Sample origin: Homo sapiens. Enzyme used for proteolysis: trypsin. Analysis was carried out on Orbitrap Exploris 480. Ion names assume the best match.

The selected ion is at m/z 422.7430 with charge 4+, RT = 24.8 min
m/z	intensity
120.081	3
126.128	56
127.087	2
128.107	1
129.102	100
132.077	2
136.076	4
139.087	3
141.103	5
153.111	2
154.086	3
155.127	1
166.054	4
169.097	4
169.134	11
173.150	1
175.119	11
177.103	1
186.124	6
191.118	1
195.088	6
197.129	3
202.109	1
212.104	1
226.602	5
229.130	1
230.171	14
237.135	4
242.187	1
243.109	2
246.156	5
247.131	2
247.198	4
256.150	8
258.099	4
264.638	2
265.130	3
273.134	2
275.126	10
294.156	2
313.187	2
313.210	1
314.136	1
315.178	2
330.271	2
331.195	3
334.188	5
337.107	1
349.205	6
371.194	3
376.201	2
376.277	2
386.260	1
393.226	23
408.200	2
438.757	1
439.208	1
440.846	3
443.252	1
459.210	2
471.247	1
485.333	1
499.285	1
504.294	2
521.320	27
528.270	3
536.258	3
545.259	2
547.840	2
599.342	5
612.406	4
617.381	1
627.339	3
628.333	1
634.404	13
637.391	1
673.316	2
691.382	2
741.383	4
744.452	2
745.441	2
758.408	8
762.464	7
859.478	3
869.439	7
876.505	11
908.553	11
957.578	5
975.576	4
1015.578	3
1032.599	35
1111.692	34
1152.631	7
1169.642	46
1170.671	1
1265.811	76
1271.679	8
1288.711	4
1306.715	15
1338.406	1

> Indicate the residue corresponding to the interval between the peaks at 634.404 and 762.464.
For a gap of 128.060, the match is glutamine (Q), with residue mass 128.059.

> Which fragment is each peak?
175.12 = y1, 246.16 = y2, 393.23 = y3, 521.32 = y4, 634.40 = y5, 762.46 = y6, 876.51 = y7, 438.76 = y7²⁺, 975.58 = y8, 1032.60 = y9, 1306.72 = y11, 186.12 = b2, 229.13 = y2-NH3, 376.20 = y3-NH3, 504.29 = y4-NH3, 617.38 = y5-NH3, 745.44 = y6-NH3, 859.48 = y7-NH3, 1015.58 = y9-NH3, 1152.63 = y10-NH3, 169.10 = b2-NH3, 294.16 = internal HGV, 334.19 = internal PVH, 408.20 = internal HGVN, 471.25 = internal PVHH, 528.27 = internal PVHHG, 627.34 = internal PVHHGV, 120.08 = imm F

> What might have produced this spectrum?
GKPVHHGVNQLKFAR
Probability correct: 0.98
Competing matches: none found

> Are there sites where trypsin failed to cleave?
Missed cleavages: 1; C-terminal to K12.

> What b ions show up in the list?
b2.